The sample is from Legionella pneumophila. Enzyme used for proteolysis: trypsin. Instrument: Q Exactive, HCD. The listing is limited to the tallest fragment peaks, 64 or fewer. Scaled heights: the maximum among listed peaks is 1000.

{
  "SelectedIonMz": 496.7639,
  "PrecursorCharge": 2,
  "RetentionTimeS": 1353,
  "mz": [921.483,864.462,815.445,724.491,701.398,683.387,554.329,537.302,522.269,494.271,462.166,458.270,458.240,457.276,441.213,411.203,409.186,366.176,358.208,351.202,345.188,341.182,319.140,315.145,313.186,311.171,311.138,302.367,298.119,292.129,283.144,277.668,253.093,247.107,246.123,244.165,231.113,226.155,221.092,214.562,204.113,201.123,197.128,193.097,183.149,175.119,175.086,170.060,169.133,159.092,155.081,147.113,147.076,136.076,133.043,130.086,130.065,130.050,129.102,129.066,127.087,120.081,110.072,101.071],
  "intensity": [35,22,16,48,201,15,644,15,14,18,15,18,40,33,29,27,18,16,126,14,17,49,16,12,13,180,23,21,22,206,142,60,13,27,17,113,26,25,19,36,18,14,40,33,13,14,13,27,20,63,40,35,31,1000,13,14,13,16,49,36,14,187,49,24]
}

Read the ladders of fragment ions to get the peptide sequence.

Precursor at m/z 496.7639 and 2+, hence neutral mass 991.513 Da.

y ions in order from the C-terminus, measured from water plus a proton (19.018):
y1 147.113: +128.095 = K
y2 244.165: +97.052 = P
y3 358.208: +114.043 = N
y4 457.276: +99.068 = V
y5 554.329: +97.053 = P
y6 701.398: +147.069 = F
y7 864.462: +163.064 = Y
y8 921.483: +57.021 = G
What is left from the last y ion to MH+: 71.04 = A

b ions: N-terminus first, starting mass one proton (1.007):
b ion 129.066: +128.059 = a gap that could be Q, or A + G
b ion 292.129: +163.063 = Y

AGYFPVNPK, calculated mass 991.513 Da, is the peptide that was matched.

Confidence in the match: 99%
Explained peaks: 101.071 [a2]; 120.081 [immonium F]; 129.066 [b2]; 129.102 [y1-H2O]; 130.086 [y1-NH3]; 136.076 [immonium Y]; 147.113 [y1]; 169.133 [internal PV-CO]; 193.097 [internal GY-CO]; 197.128 [internal PV]; 221.092 [internal GY]; 226.155 [y2-H2O]; 244.165 [y2]; 277.668 [y5 2+]; 283.144 [internal YF-CO]; 292.129 [b3]; 311.138 [internal YF]; 311.171 [internal PVN]; 341.182 [y3-NH3]; 351.202 [y6 2+]; 358.208 [y3]; 457.276 [y4]; 458.240 [internal FPVN]; 537.302 [y5-NH3]; 554.329 [y5]; 701.398 [y6]; 864.462 [y7]; 921.483 [y8]